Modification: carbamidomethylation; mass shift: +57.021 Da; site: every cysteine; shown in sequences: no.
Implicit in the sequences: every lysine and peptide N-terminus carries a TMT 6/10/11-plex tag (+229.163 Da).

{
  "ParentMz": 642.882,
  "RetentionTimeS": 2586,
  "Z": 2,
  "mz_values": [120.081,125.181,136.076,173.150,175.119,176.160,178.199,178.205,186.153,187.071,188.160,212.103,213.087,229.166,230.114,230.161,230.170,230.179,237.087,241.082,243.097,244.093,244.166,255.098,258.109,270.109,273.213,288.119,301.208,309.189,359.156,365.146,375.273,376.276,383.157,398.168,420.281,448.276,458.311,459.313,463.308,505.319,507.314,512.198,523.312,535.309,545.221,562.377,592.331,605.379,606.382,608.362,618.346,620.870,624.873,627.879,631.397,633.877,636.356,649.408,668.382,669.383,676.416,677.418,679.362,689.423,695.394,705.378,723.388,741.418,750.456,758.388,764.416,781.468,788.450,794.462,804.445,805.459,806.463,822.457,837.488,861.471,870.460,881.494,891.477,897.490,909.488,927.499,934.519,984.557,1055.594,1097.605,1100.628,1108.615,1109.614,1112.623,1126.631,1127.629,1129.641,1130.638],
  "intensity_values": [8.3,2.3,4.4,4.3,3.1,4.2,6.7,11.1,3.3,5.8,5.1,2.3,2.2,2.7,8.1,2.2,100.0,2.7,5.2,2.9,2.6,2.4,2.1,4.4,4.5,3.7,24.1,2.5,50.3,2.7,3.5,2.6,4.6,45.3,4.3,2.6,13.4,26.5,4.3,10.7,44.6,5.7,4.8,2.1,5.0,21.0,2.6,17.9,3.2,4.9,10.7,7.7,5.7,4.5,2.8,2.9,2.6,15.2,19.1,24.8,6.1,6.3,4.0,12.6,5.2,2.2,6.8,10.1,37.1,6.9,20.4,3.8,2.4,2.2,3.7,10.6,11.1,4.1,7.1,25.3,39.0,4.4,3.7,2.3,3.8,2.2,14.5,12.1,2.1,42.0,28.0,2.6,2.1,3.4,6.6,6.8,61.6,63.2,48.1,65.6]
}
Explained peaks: 376.276 -> y1 +K; 463.308 -> y2 +S; 562.377 -> y3 +V; 649.408 -> y4 +S; 750.456 -> y5 +T; 837.488 -> y6 +S; 984.557 -> y7 +F; 301.208 -> b1 +A; 448.276 -> b2 +F; 535.309 -> b3 +S; 636.356 -> b4 +T; 723.388 -> b5 +S; 822.457 -> b6 +V; 909.488 -> b7 +S; 631.397 -> y4-H2O; 618.346 -> b4-H2O; 705.378 -> b5-H2O; 804.445 -> b6-H2O; 891.477 -> b7-H2O; 273.213 -> a1; 420.281 -> a2; 507.314 -> a3; 608.362 -> a4; 695.394 -> a5; 794.462 -> a6; 881.494 -> a7; 633.877 -> p-H2O++; 120.081 -> Imm-F; 230.170 -> intact tag
Top hit: AFSTSVSK - 99%
Modified residues: only the fixed ones | Share of listed intensity explained: 54% | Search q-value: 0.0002 | Protein match: Phenylalanine--tRNA ligase alpha subunit (Farsa, Q8C0C7) | Residues: 180-187 | Protein's organism: Mus musculus | Order not fixed by the main ion series: none

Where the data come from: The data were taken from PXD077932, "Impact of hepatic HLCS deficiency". The material is from Mus musculus. Recorded for this sample: run type: fraction series; material: liver; genotype: Hlcs floxed; time: 24 h fasted; tmt mix: eGFP-injected control and iCre-injected Hlcs liver knockout; fraction: 10. Peptides were generated by digestion with trypsin. Acquired on Orbitrap Fusion Lumos with HCD.